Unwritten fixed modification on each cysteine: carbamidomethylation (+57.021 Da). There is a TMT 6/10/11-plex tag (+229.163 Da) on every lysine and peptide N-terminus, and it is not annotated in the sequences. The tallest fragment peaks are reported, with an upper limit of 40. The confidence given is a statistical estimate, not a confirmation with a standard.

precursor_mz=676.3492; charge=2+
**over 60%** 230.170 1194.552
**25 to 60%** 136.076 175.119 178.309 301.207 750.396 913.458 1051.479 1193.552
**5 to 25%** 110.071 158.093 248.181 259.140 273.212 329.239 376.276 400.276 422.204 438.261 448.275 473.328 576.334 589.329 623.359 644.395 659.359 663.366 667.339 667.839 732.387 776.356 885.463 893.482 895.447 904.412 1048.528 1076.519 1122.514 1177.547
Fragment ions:
- intact tag, 230.17
- y1, 175.12
- Imm-Y, 136.08
- b1, 301.21
- b5, 750.40
- b6, 913.46
- y8, 1051.48
- a1, 273.21
- b3, 576.33
- b7, 1076.52
- y7, 904.41
- precursor-NH3^2, 667.84
- b5-H2O, 732.39
- y2-NH3, 259.14
- y6, 776.36
- y1-NH3, 158.09
- a6, 885.46
- precursor-H2O^2, 667.34
- b6-H2O, 895.45
- b2, 448.28
- y3-NH3, 422.20
- b4, 663.37
- a7, 1048.53
Candidates:
1. AFQSSYYTR (confident, 99%)
Chemical formula: C59[13C]4H91N14[15N]O18
Error: +5.0 ppm
Backbone bonds with an ion: 8 of 8
Precursor neutral mass: 1350.684 Da
Order not fixed by the main ion series: none

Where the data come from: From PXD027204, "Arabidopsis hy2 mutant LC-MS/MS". Sample origin: Arabidopsis thaliana. The study asks how the phytochromobilin synthase gene HY2 takes part in the salt stress response of Arabidopsis. Seedlings of wild type (Col-4) and the hy2 mutant were treated with 200 mM NaCl or water (mock) for 5 h. Proteins were compared by TMT6-labelled quantitative proteomics with peptide pre-fractionation. Seedlings lysed in urea/SDS buffer, FASP digestion, TMT6 labelling, offline pre-fractionation on Ultimate 3000, nano-LC-MS/MS on Orbitrap Fusion Lumos with EASY-nLC; Proteome Discoverer 2.1 and Scaffold Q+. Sample conditions: strain: Col-4; material: seedlings; genotype: wild type; medium: half-strength Murashige and Skoog, 1% sucrose, agar; fraction: 5. Protease used: trypsin. Run on Orbitrap Fusion Lumos, fragmented with HCD.